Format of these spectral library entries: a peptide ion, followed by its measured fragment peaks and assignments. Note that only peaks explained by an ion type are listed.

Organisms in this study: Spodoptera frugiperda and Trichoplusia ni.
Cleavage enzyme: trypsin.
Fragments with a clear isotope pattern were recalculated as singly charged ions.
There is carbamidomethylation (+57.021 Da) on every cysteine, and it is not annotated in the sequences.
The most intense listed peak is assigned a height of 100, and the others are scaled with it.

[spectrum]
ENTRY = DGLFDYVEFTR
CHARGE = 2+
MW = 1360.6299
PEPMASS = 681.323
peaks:
112.087(3.5) imm R-NH3
120.081(58.3) imm F
136.076(27.1) imm Y
143.118(5.3) internal-GL-CO
145.061(5.8) a2
158.092(6.4) y1-NH3
171.113(3.6) internal-GL
173.056(23.3) b2
175.119(36.8) y1
201.123(7.3) internal-VE-CO
229.118(13.5) internal-VE
235.107(6.3) internal-FD-CO
235.144(6.8) internal-YV-CO
249.123(4.6) internal-FT
258.142(35.6) a3
263.103(14.3) internal-FD
263.139(4.8) internal-YV
276.166(10.6) y2
279.098(8.4) internal-DY
286.140(46.6) b3
376.187(6.0) internal-LFD
378.164(8.6) internal-DYV
392.183(3.7) internal-YVE
406.208(12.1) y3-NH3
423.235(32.1) y3
426.166(8.6) internal-FDY
507.210(4.0) internal-DYVE
534.267(3.8) y4-H2O
535.253(4.2) y4-NH3
552.278(40.7) y4
651.346(46.4) y5
814.409(96.1) y6
912.414(6.3) y7-NH3
929.436(100.0) y7
1076.504(94.9) y8
Match probability: 0.99

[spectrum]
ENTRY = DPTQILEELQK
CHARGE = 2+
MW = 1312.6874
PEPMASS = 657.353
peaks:
129.102(35.3) y1-H2O
130.087(24.0) y1-NH3
147.113(40.9) y1
171.113(15.5) internal-PT-CO
185.092(97.8) a2
195.076(19.5) b2-H2O
199.108(11.3) internal-PT
199.181(8.8) internal-IL-CO
212.103(24.5) internal-TQ-H2O
213.087(60.5) b2
214.155(10.2) internal-QI-CO
215.139(10.4) internal-LE-CO
225.123(8.4) internal-LE-H2O
227.176(10.0) internal-IL
230.114(41.2) internal-TQ
242.150(23.7) internal-QI
243.134(29.4) internal-LE
257.161(27.5) y2-H2O
258.145(49.3) y2-NH3
259.093(20.6) internal-EE
275.172(41.3) y2
296.125(52.6) b3-H2O
309.156(13.2) internal-PTQ-H2O
314.134(50.2) b3
327.166(19.8) internal-PTQ
343.197(11.8) internal-TQI
354.166(9.3) internal-LEE-H2O
371.191(7.3) internal-ELQ
372.179(62.3) internal-LEE
388.255(42.9) y3
424.182(35.8) b4-H2O
442.194(38.9) b4
485.262(29.8) internal-ILEE
499.290(8.5) y4-H2O
517.299(39.6) y4
555.278(21.2) b5
628.331(9.3) y5-H2O
646.341(50.1) y5
759.425(100.0) y6
872.509(75.9) y7
982.554(13.8) y8-H2O
983.542(30.2) y8-NH3
1000.567(22.5) y8
1101.616(25.9) y9
Match probability: 0.99

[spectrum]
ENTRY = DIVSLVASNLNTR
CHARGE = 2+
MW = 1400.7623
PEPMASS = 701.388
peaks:
169.097(2.6) internal-VS-H2O
175.119(16.6) y1
185.165(6.1) internal-IV-CO
187.108(10.6) internal-VS
201.123(100.0) a2
213.159(3.3) internal-IV
216.098(2.6) internal-NT
229.118(80.2) b2
276.166(4.8) y2
300.191(8.4) a3
310.178(3.5) b3-H2O
328.187(21.9) b3
373.182(5.2) y3-NH3
390.209(7.9) y3
397.208(43.2) b4-H2O
415.219(18.5) b4
486.263(2.6) y4-NH3
503.294(6.6) y4
510.293(13.2) b5-H2O
528.305(3.7) b5
617.336(12.1) y5
687.343(2.9) y6-NH3
704.368(42.3) y6
757.398(3.9) y7-H2O
758.381(8.0) y7-NH3
775.405(93.5) y7
856.471(3.0) y8-H2O
857.444(5.0) y8-NH3
874.473(83.9) y8
987.556(21.9) y9
1056.581(3.1) y10-H2O
1057.566(3.8) y10-NH3
1074.589(60.2) y10
1173.659(12.3) y11
Match probability: 0.99

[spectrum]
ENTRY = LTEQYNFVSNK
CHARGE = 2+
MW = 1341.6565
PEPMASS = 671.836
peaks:
120.081(56.8) imm F
129.102(100.0) y1-H2O
130.087(42.7) y1-NH3
136.076(99.5) imm Y
147.113(72.9) y1
187.144(58.6) a2
197.129(62.5) b2-H2O
215.139(37.5) b2
261.156(32.6) y2
326.172(19.0) b3-H2O
348.188(77.3) y3
425.182(18.4) internal-YNF
447.256(30.0) y4
594.325(21.4) y5
708.371(27.7) y6
871.432(33.2) y7
982.464(18.0) y8-NH3
999.490(14.8) y8
1128.536(16.7) y9
Match probability: 0.99

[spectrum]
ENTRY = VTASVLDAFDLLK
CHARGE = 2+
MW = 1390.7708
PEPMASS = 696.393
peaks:
120.081(100.0) imm F
129.102(37.9) y1-H2O
130.086(21.5) y1-NH3
145.097(9.9) internal-TA-CO
147.113(34.9) y1
159.076(12.2) internal-AS
159.112(9.0) internal-SV-CO
169.097(8.2) internal-SV-H2O
173.092(11.0) internal-TA
173.129(52.5) a2
183.113(66.8) b2-H2O
187.108(9.6) internal-SV
199.180(8.9) internal-LL-CO
201.123(72.6) b2
227.176(5.1) internal-LL
229.118(17.9) internal-LD
242.113(14.8) internal-TAS-H2O
254.150(25.9) b3-H2O
260.125(8.4) internal-TAS
260.197(11.7) y2
300.155(5.1) internal-LDA
334.141(10.3) internal-DAF
341.181(34.1) b4-H2O
373.282(13.0) y3
376.187(5.2) internal-FDL
449.168(10.6) internal-DAFD
488.310(10.6) y4
635.376(9.4) y5
706.409(21.0) y6
821.439(38.3) y7
934.527(54.5) y8
1120.634(10.5) y10
1191.665(18.8) y11
Match probability: 0.99